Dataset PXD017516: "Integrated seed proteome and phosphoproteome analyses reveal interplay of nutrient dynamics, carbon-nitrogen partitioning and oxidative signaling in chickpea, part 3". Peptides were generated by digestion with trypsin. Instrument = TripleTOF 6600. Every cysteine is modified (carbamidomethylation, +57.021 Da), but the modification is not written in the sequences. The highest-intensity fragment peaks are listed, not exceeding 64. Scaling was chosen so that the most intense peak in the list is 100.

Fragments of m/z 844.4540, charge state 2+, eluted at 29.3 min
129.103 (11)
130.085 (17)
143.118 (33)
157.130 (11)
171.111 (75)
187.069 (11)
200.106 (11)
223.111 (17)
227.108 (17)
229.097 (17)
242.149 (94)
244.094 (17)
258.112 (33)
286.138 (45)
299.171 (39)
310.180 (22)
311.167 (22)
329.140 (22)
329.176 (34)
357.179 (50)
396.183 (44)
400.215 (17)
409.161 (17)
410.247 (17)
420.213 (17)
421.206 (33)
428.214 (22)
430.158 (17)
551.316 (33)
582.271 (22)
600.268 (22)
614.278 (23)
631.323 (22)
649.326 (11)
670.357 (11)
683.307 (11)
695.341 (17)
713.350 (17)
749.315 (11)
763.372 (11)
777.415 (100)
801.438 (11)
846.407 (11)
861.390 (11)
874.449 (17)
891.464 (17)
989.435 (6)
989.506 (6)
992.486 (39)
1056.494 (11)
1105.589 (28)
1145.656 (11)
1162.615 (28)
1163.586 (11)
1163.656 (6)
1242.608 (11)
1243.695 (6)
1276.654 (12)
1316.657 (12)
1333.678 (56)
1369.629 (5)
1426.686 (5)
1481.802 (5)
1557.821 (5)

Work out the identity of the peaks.
129.103  y1-H2O
130.085  y1-NH3
143.118  a2
171.111  b2
242.149  b3
310.180  y2
421.206  y3-NH3
551.316  y4
777.415  y6
891.464  y7
992.486  y8
1105.589  y9
1162.615  y10
1276.654  y11
1316.657  y12-NH3
1333.678  y12

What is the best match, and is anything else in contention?
GLAIGNGLTNPEIQYK
Probability correct: 0.99
Lower-ranked matches: -

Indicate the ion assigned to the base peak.
The ion at m/z 777.415 is y6, corresponding to the last 6 residues (PEIQYK), charge 1+.

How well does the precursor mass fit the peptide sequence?
Compared with the calculated m/z (844.4543), the error amounts to -0.4 ppm.

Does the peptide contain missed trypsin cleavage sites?
Missed sites: 0.